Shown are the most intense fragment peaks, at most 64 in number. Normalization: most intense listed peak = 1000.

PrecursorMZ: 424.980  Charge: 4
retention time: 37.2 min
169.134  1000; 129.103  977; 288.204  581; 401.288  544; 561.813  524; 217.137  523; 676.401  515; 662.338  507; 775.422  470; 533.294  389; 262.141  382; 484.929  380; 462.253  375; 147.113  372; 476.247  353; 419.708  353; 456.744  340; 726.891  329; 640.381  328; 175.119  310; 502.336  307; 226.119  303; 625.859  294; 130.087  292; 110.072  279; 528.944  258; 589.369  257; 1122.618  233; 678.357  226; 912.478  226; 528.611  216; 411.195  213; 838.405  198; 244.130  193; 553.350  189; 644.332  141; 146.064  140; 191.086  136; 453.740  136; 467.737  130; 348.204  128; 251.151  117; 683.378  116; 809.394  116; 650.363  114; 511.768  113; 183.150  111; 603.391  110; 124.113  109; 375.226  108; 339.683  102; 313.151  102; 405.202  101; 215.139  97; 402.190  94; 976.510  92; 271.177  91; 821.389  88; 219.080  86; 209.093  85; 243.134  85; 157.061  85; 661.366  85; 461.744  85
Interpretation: LMSDKPLHLEASLDK, high
Modified residues: none | Elemental formula: C74H125N19O24S | Explained intensity: 54% | Backbone bonds with an ion: 13 of 14 | Precursor neutral mass: 1695.891 Da | Stretches of unproven order: P6-L7
Interpreted peaks:
147.11: y1 +K
262.14: y2 +D
375.23: y3 +L
462.25: y4 +S
533.29: y5 +A
662.34: y6 +E
775.42: y7 +L
912.48: y8 +H
456.74: y8++
1122.62: y10 +PL
561.81: y10++
625.86: y11++ +K
683.38: y12++ +D
726.89: y13++ +S
484.93: y13+++
528.61: y14+++ +M
461.74: b8++
129.10: y1-H2O
130.09: y1-NH3
244.13: y2-H2O
644.33: y6-H2O
217.14: a2
191.09: internal MS-CO
215.14: internal LE-CO
219.08: internal MS
243.13: internal LE
251.15: internal LH
348.20: internal PLH
661.37: internal PLHLEA
110.07: immonium H
528.94: y14+++ M+1

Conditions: Organism of origin: Homo sapiens. Fragmentation mode: HCD.